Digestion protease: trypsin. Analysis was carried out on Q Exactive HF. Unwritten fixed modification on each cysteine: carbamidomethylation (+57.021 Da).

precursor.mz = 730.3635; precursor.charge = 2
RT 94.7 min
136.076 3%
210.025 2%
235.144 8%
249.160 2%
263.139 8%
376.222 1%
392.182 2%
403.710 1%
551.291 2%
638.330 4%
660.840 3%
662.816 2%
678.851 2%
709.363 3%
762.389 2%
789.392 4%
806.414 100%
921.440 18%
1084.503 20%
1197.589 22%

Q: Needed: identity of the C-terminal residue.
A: R, arginine.

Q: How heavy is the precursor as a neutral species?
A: The m/z less the proton mass (1.00728), all multiplied by 2, is 1458.712 Da.

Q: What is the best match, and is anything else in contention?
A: YVLYDPASTQFR
Confidence: 0.99

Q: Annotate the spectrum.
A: 136.076 [imm(Y)]; 235.144 [a2]; 263.139 [b2]; 376.222 [b3]; 392.182 [internal LYD]; 403.710 [y7²⁺]; 551.291 [y4]; 638.330 [y5]; 709.363 [y6]; 789.392 [y7-NH3]; 806.414 [y7]; 921.440 [y8]; 1084.503 [y9]; 1197.589 [y10]

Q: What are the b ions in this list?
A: b2 and b3.

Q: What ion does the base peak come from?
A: For m/z 806.414, the assignment is y7: the last 7 residues (PASTQFR), charge 1+.

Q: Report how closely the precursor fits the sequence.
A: The calculated value is m/z 730.3644, and the resulting error is -1.3 ppm.